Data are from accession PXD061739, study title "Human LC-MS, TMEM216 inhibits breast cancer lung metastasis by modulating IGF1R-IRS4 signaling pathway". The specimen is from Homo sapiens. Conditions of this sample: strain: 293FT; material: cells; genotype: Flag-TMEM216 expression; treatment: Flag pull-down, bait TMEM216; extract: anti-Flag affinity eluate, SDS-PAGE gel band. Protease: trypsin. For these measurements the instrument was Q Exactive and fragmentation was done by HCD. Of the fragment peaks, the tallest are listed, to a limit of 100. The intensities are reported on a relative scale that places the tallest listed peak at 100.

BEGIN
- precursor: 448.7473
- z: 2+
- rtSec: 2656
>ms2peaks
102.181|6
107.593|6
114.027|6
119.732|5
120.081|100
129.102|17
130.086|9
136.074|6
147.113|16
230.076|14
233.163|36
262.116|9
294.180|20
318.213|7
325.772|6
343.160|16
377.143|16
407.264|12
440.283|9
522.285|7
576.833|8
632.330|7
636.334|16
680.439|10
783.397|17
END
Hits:
#1 LFNDLFK (confidence 0.99)
Mods: none | Molecular formula: C44H65N9O11 | Calculated monoisotopic mass: 895.4804 Da | Bonds covered: 6 of 6 | Source protein: Sorting nexin-14 (SNX14, Q9Y5W7)
Matched peaks: 147.113 (y1), 294.180 (y2), 407.264 (y3), 522.285 (y4), 636.334 (y5), 783.397 (y6), 129.102 (y1-H2O), 130.086 (y1-NH3), 233.163 (a2), 230.076 (int. ND), 262.116 (int. FN), 343.160 (int. NDL), 377.143 (int. FND), 120.081 (immonium F)